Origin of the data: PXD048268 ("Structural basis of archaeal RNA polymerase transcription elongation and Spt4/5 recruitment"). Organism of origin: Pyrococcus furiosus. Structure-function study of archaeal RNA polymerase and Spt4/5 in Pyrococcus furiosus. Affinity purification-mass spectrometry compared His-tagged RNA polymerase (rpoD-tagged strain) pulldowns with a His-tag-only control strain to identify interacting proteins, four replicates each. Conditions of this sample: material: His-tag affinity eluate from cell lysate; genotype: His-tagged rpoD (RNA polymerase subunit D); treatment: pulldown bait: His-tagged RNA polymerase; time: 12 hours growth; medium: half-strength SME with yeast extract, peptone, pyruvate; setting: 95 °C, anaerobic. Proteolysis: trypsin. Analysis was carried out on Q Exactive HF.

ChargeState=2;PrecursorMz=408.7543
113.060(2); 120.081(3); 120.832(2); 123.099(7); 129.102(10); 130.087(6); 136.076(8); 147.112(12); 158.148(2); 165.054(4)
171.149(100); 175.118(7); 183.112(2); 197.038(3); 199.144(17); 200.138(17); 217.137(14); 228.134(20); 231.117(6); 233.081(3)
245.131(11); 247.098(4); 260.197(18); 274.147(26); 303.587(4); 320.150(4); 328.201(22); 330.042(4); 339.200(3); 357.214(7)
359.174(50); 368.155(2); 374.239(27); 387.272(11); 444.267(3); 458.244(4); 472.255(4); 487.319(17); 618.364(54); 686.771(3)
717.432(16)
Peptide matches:
#1 VVMLNIK (confidence 0.99)
Chemical formula: C37H69N9O9S; Monoisotopic mass: 815.4939 Da; Error: +0.2 ppm; Cleavages seen: 6 of 6; Species: Pyrococcus furiosus; Precursor neutral mass: 815.494 Da; Order not fixed by the main ion series: none
Fragment matches: {"129.102": "y(1)-H2O", "130.087": "y(1)-NH3", "147.112": "y(1)", "171.149": "a(2)", "199.144": "b(2)", "200.138": "internal LN-CO", "217.137": "internal ML-CO", "228.134": "internal LN", "231.117": "internal VM", "245.131": "internal ML", "260.197": "y(2)", "357.214": "y(3)-NH3", "359.174": "internal MLN", "374.239": "y(3)", "458.244": "internal VMLN", "472.255": "internal MLNI", "487.319": "y(4)", "618.364": "y(5)", "717.432": "y(6)"}